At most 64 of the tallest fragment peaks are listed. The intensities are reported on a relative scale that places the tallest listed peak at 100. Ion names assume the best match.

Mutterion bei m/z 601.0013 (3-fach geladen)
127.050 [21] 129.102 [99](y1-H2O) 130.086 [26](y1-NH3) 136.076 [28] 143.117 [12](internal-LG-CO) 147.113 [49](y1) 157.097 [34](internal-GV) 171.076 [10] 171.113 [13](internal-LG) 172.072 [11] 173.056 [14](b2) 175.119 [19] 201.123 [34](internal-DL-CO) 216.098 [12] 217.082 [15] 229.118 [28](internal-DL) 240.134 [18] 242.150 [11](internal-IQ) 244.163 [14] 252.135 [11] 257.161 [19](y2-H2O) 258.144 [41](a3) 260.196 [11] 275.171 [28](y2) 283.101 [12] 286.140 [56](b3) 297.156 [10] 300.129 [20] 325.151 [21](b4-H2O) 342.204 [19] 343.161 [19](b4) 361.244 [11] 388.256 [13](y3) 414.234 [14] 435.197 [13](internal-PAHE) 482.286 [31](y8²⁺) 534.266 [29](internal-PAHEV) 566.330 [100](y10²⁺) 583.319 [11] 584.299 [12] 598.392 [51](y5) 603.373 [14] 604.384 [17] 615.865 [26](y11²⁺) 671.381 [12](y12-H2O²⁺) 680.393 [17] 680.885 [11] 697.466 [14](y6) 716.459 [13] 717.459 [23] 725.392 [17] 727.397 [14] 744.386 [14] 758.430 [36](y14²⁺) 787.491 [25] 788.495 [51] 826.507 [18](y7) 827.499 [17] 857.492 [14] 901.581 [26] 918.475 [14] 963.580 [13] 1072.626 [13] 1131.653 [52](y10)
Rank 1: GDLGVEVPAHEVPLIQK
Confidence: 0.99
Molecular formula: C81H133N21O25; Calculated monoisotopic mass: 1799.9781 Da; Bonds covered: 12 of 16; Neutral mass: 1799.982 Da; Residues whose order the peaks leave open: G1-D2, V5-E6, P8-A9, P13-L14
Probable co-eluting peptide: GNQLAIIETIK/2 at m/z 600.35, with b2 172.072; y2 260.196; b3 300.129; y3 361.244; y5 603.373; y6 716.459; y7 787.491

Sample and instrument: Organism of origin: Maribacter sp. MAR_2009_72. The digestion used trypsin. Instrument: Q Exactive HF (fragmentation by HCD).